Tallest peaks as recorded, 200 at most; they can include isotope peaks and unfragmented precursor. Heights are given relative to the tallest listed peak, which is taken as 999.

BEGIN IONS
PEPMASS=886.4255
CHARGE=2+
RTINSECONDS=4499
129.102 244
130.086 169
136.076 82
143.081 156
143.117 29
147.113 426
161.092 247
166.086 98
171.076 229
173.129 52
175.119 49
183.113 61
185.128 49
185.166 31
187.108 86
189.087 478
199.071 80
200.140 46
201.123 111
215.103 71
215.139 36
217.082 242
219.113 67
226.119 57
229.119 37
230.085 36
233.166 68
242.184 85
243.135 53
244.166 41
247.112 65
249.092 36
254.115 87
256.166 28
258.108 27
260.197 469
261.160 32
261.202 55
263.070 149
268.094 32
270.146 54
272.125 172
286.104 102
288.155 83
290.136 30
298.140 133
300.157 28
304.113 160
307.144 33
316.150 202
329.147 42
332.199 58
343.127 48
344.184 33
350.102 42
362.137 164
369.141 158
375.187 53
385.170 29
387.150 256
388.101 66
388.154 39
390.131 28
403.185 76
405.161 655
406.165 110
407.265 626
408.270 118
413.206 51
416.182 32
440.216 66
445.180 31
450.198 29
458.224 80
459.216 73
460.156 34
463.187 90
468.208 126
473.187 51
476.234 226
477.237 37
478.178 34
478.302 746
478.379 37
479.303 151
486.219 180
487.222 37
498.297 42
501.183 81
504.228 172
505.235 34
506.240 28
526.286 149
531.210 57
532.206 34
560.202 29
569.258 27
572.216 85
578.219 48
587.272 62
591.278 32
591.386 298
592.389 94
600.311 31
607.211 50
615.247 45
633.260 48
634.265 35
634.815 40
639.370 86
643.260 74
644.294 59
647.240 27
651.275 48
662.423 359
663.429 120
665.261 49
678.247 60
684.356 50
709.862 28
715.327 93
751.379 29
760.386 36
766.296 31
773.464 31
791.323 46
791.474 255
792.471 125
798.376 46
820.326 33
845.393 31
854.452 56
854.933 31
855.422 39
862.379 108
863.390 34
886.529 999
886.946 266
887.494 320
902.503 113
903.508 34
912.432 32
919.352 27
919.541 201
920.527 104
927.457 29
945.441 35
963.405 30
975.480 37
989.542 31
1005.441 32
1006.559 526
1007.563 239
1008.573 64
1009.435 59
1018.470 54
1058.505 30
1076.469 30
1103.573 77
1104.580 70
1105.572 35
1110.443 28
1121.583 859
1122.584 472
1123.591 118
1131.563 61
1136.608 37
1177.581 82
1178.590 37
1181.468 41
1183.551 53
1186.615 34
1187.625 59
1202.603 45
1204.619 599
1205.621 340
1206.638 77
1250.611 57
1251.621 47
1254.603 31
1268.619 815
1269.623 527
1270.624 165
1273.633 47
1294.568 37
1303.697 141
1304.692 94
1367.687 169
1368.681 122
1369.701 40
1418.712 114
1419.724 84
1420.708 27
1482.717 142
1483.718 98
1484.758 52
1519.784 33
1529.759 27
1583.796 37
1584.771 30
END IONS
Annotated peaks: 1121.583 = y10, 1268.619 = y11, 478.302 = y4, 405.161 = b4, 407.265 = y3, 1204.619 = y11-CH4SO, 1269.623 = y11 iso1, 1006.559 = y9, 189.087 = b2, 1122.584 = y10 iso1, 260.197 = y2, 147.113 = y1, 662.423 = y6, 1205.621 = y11-CH4SO iso1, 591.386 = y5, 387.150 = b4-H2O, 791.474 = y7, 161.092 = a2, 129.102 = y1-H2O, 217.082 = TD internal, 1007.563 = y9 iso1, 171.076 = b2-H2O, 476.234 = a5, 316.150 = TDV internal, 486.219 = b5-H2O, 272.125 = b3-H2O, 504.228 = b5, 1367.687 = y12, 130.086 = y1-NH3, 1270.624 = y11 iso2, 362.137 = DVM[+15.9949] internal, 304.113 = STD internal, 479.303 = y4 iso1, 263.070 = M[+15.9949]D internal, 1482.717 = y13, 1303.697 = y12-CH4SO, 298.140 = TDV-H2O internal, 792.471 = y7 iso1, 1368.681 = y12 iso1, 663.429 = y6 iso1, 1123.591 = y10 iso2, 408.270 = y3 iso1, 1418.712 = y13-CH4SO, 902.503 = y8-NH3, 406.165 = b4 iso1, 286.104 = STD-H2O internal, 1483.718 = y13 iso1, 592.389 = y5 iso1, 1304.692 = y12-CH4SO iso1, 463.187 = TDVM[+15.9949] internal, 187.108 = DV-CO internal, 242.184 = y2-H2O, 1419.724 = y13-CH4SO iso1, 199.071 = TD-H2O internal, 1103.573 = y10-H2O, 403.185 = STDV internal, 215.103 = DV internal, 1104.580 = y10-H2O iso1, 233.166 = FL-CO internal, 219.113 = AF internal, 247.112 = VM[+15.9949] internal, 1008.573 = y9 iso2, 332.199 = LAF internal, 1250.611 = y11-H2O, 261.202 = y2 iso1, 185.128 = AL internal, 633.260 = b6-H2O, 1251.621 = y11-H2O iso1, 329.147 = QEA internal, 350.102 = M[+15.9949]DS internal, 1181.468 = b11, 634.815 = y11++, 388.154 = b4-H2O iso1, 487.222 = b5-H2O iso1, 477.237 = a5 iso1, 634.265 = b6-H2O iso1, 505.235 = b5 iso1, 903.508 = y8-NH3 iso1, 261.160 = FL internal, 766.296 = b7, 290.136 = b3, 256.166 = ALA internal, 258.108 = QE internal
Interpretation: TSTDVM[+15.9949]DSQEALAFLK
Estimated confidence: confident
PTMs: oxidation on M6 | Calculated monoisotopic mass: 1770.8346 Da | Share of listed intensity explained: 67% | Bonds covered: 13 of 15 | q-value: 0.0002 | Protein match: Schlafen family member 5 (SLFN5, Q08AF3) | Organism: Homo sapiens | Order taken from the database: T1-S2, S8-Q9

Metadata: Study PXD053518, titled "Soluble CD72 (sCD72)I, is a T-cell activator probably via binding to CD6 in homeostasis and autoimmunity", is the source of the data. The sample was taken from Homo sapiens. The study looks for the receptor of soluble CD72 on activated human CD4+ T cells. V5-tagged sCD72 was cross-linked to activated CD4+ T cells from healthy donors, pulled down with anti-V5 beads, and compared with a control pull-down by in-gel digestion and LC-MS/MS. Digestion was done with trypsin. Mass spectrometer: Q Exactive HF. Fragmentation method: HCD.